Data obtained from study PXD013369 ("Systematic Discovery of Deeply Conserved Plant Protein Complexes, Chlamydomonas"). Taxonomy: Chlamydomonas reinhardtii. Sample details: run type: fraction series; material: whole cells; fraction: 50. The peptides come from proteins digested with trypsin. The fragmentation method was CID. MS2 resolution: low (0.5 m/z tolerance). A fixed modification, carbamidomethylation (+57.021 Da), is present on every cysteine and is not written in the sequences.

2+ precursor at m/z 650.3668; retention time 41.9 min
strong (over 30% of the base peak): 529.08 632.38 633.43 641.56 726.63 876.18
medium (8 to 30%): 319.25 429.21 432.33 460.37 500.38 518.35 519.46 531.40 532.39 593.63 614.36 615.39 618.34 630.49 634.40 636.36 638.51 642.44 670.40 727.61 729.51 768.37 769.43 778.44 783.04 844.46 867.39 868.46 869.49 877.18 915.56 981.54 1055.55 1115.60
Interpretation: IAAEADVVVLSGR
Probability: 99%
PTMs: none
Formula: C56H98N16O19
Monoisotopic mass: 1298.7194 Da
Precursor mass error: -0.3 ppm
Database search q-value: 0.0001
Taxon: Chlamydomonas reinhardtii
What each peak is: 319.25 = y3+ +SGR | 432.33 = y4+ +L | 531.40 = y5+ +V | 630.49 = y6+ +V | 729.51 = y7+ +V | 844.46 = y8+ +D | 915.56 = y9+ +A | 1115.60 = y11+ +AE | 670.40 = b7+ | 769.43 = b8+ +V | 868.46 = b9+ +V | 981.54 = b10+ +L | 641.56 = prec-H2O++ | 869.49 = b9+ iso1